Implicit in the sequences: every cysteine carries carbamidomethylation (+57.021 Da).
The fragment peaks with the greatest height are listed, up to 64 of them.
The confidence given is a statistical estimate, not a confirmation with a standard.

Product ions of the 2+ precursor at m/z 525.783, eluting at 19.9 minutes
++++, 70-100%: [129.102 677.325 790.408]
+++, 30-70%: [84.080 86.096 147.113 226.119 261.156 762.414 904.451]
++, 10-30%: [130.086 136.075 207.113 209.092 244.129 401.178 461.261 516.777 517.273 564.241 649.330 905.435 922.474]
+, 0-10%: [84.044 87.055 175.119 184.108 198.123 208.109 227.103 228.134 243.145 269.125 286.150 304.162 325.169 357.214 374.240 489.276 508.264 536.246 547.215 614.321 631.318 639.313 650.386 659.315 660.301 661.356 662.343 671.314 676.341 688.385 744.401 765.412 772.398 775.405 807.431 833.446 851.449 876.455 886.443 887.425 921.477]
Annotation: 147.113 y1+ | 261.156 y2+ | 374.240 y3+ | 650.386 y5+ | 765.412 y6+ | 461.261 y7++ | 286.150 b2+ | 401.178 b3+ | 564.241 b4+ | 677.325 b5+ | 790.408 b6+ | 904.451 b7+ | 129.102 y1-H2O+ | 130.086 y1-NH3+ | 243.145 y2-H2O+ | 244.129 y2-NH3+ | 357.214 y3-NH3+ | 269.125 b2-NH3+ | 547.215 b4-NH3+ | 659.315 b5-H2O+ | 660.301 b5-NH3+ | 772.398 b6-H2O+ | 886.443 b7-H2O+ | 887.425 b7-NH3+ | 536.246 a4+ | 649.330 a5+ | 762.414 a6+ | 876.455 a7+ | 516.777 prec-H2O++ | 517.273 prec-NH3++ | 228.134 internal-IN | 84.044 imm E-H2O | 84.080 imm K-NH3 | 86.096 imm L/I | 87.055 imm N | 136.075 imm Y
Rank 1: ERDYLINK
Match confidence: 0.99
Theoretical neutral mass: 1049.5506 Da | Bond coverage: 7 of 7 | Precursor neutral mass: 1049.551 Da

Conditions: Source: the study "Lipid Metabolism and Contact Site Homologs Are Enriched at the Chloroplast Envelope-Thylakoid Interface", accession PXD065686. Species sampled: Lathyrus oleraceus. Conditions of this sample: material: chloroplast membrane fraction; extract: sucrose gradient membrane fraction, in-gel tryptic digest. Protein digestion was performed with trypsin. Analysis was carried out on Orbitrap Eclipse.